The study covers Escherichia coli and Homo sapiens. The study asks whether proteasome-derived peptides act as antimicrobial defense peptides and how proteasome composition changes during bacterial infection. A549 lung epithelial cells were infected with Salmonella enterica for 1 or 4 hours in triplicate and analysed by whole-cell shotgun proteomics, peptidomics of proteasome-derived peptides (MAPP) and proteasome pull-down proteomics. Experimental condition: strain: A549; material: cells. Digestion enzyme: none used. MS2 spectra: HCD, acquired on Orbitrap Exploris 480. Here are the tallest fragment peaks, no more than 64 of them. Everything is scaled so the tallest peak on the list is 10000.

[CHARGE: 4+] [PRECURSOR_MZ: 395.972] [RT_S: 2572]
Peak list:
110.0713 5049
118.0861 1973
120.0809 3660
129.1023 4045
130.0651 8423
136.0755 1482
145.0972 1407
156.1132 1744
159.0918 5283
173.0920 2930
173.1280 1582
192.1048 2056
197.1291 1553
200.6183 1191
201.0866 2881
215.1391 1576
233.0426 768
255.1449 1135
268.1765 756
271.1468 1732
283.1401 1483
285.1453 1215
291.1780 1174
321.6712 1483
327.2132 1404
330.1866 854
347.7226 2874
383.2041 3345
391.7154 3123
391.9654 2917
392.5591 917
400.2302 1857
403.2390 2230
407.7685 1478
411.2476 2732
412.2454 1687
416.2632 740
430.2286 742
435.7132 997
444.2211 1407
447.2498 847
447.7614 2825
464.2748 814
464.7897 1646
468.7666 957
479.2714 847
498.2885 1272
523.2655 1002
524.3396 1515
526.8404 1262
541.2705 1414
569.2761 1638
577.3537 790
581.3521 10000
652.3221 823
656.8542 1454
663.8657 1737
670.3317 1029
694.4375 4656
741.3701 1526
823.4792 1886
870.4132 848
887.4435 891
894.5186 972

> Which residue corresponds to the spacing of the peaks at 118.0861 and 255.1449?
A difference of 137.0588 is observed; it matches histidine (H), residue mass 137.0589.

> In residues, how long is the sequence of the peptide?
Length: 13 residues.

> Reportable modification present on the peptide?
Nope.

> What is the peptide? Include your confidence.
KRDWTAELGIRHV
Assignment confidence: 0.99

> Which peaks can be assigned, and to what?
110.0713 immonium H; 118.0861 y1; 145.0972 internal TA-CO; 159.0918 immonium W; 173.0920 internal TA; 192.1048 b3-NH3(2+); 200.6183 b3(2+); 201.0866 internal AE; 255.1449 y2; 268.1765 b2-NH3; 285.1453 b4-NH3(2+); 291.1780 y5(2+); 327.2132 internal GIR; 347.7226 y6(2+); 383.2041 b3-NH3; 391.7154 parent-NH3(4+); 391.9654 parent-NH3(4+) isotope; 400.2302 b3; 403.2390 y7-H2O(2+); 411.2476 y3; 412.2454 y7(2+); 435.7132 b7-NH3(2+); 444.2211 b7(2+); 447.7614 y8(2+); 464.2748 internal GIRH; 498.2885 y9(2+); 524.3396 y4; 569.2761 b4-NH3; 581.3521 y5; 663.8657 b11(2+); 670.3317 b5-NH3; 694.4375 y6; 741.3701 b6-NH3; 823.4792 y7; 870.4132 b7-NH3; 887.4435 b7; 894.5186 y8